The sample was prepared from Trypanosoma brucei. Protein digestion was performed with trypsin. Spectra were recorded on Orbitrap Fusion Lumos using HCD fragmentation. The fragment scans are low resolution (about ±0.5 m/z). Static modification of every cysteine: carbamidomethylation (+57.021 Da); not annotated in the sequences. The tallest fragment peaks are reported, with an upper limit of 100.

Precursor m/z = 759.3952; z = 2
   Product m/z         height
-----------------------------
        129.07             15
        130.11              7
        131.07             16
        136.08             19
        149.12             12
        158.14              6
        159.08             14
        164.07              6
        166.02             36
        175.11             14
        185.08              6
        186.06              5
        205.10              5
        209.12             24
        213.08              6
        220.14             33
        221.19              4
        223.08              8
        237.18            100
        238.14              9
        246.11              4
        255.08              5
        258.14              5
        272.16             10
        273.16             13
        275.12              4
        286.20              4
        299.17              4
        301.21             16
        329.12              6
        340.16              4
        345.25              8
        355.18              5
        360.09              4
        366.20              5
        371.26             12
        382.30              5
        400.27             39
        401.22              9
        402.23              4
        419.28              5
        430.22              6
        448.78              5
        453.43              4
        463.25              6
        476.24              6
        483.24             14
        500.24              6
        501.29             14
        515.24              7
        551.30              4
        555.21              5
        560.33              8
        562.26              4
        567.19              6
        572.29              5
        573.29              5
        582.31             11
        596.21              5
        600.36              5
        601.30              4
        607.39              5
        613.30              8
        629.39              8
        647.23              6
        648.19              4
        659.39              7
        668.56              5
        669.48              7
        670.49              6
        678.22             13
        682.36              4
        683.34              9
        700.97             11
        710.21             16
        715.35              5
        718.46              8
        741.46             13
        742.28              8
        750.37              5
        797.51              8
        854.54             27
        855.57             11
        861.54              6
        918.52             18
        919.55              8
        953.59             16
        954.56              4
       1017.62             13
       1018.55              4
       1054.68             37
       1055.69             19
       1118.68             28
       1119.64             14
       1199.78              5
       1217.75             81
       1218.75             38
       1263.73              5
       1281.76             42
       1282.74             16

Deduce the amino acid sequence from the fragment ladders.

The precursor is at m/z 759.3952, its charge is 2+, and its neutral mass is 1516.776 Da.

y fragments, read from the C-terminus, starting with one water and one proton (19.018):
y1 175.11: +156.09 = R
y2 272.16: +97.05 = P
y3 371.26: +99.10 = V
y4 500.24: +128.98 = E
y5 613.30: +113.06 = L/I
y7 861.54: +248.24 = possibly F + T, or M(+15.99) + T (order not shown)
y8 918.52: +56.98 = G
y9 1017.62: +99.10 = V
y10 1118.68: +101.06 = T
y11 1281.76: +163.08 = Y
Last y ion to MH+: 236.02 = possibly H + V (order not shown)

b ions read from the N-terminal end; the starting point is a proton (1.007):
b2 237.18: +236.17 = possibly H + V (order not shown)
b3 400.27: +163.09 = Y
b4 501.29: +101.02 = T
b5 600.36: +99.07 = V
b ion 1018.55: +418.19 = residues left unassigned

From these steps alone: [236.17]YTVG[248.24]LEVPR. Any L could be I.

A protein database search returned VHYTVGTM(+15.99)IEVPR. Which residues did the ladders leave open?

VH weighs 236.127, for the gap of 236.17.
TM(+15.99) weighs 248.083, for the gap of 248.24.
Calculated mass 1516.771 Da; observed 1516.776 Da.

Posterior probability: 0.99
Annotation: 136.08 [immonium Y], 158.14 [y1-NH3], 175.11 [y1], 209.12 [a2], 237.18 [b2], 272.16 [y2], 371.26 [y3], 382.30 [b3-H2O], 400.27 [b3], 401.22 [b3 M+1], 483.24 [b4-H2O], 500.24 [y4], 501.29 [b4], 572.29 [a5], 582.31 [b5-H2O], 600.36 [b5], 613.30 [y5], 629.39 [a6], 700.97 [y12-H2O^2+], 710.21 [y12^2+], 861.54 [y7], 918.52 [y8], 919.55 [y8 M+1], 1017.62 [y9], 1018.55 [b9], 1118.68 [y10], 1119.64 [y10 M+1], 1263.73 [y11-H2O], 1281.76 [y11], 1282.74 [y11 M+1]